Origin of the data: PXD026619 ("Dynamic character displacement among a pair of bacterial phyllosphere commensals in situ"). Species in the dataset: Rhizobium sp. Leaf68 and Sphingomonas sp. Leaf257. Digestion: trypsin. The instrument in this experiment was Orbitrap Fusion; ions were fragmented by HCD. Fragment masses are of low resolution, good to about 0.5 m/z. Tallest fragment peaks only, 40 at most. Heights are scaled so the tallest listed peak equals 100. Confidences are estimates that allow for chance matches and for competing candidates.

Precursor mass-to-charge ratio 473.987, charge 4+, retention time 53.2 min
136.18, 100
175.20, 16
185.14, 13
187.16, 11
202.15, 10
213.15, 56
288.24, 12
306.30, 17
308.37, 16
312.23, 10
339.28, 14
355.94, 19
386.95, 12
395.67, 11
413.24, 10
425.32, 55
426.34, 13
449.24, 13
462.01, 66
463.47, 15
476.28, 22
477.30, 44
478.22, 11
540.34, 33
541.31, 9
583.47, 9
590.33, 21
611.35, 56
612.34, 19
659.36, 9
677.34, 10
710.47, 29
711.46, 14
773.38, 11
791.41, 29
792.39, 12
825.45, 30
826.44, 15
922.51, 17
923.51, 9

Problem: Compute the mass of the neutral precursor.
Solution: Using (m/z − 1.00728) × 4, the mass is 1891.919 Da.

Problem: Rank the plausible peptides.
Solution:
1) QLDHLSNYPDVADHLR	secure

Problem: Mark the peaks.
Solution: {"y1": 175.20, "y2": 288.24, "y3": 425.32, "y3++": 213.15, "y4": 540.34, "y5": 611.35, "y5++": 306.30, "y6": 710.47, "y6++": 355.94, "y7": 825.45, "y7++": 413.24, "y8": 922.51, "y8++": 462.01, "y8+++": 308.37, "b4-H2O": 476.28, "b5-NH3": 590.33, "b7-NH3": 791.41, "b4-NH3 or b8-H2O++": 477.30, "b12++ or b6-NH3": 677.34, "Imm-Y": 136.18, "y3 iso1": 426.34, "y4 iso1": 541.31, "y5 iso1": 612.34, "y6 iso1": 711.46, "b7-NH3 iso1": 792.39, "y8 iso1": 923.51}

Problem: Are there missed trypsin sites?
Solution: Zero missed sites.

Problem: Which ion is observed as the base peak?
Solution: The peak at m/z 136.18 is the ion Imm-Y, which here means the immonium ion of tyrosine.